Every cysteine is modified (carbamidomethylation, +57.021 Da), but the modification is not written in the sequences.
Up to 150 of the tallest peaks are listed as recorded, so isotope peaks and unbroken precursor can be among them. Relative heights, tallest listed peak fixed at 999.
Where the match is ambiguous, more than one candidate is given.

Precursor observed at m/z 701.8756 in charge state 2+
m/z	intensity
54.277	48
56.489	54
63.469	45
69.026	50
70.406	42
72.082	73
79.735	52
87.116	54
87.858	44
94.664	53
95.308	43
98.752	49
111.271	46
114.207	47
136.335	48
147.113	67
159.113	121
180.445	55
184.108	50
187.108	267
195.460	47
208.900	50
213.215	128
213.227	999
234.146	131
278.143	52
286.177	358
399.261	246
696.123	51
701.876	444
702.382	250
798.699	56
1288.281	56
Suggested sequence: SVVLVDDPSKESK (90%)
Error: +1.1 ppm | Matched intensity: 47% | Cleavages seen: 5 of 12 | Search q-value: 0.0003 | Order not shown by the fragments: S1-V2, V5-E11
What each peak is: y1 147.113, y2 234.146, b2 187.108, b3 286.177, b4 399.261, a2 159.113, prec^2+ 701.876, immonium V 72.082, prec^2+ 13C 702.382

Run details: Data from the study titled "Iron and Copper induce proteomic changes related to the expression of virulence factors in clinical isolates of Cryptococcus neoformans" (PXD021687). Sample: Cryptococcus neoformans VNI. Sample details: strain: clinical isolate 2807 (VNI); material: cytoplasmic protein extract of yeast cells; medium: minimal medium. The enzyme used for digestion was trypsin. Instrument of acquisition: Q Exactive HF.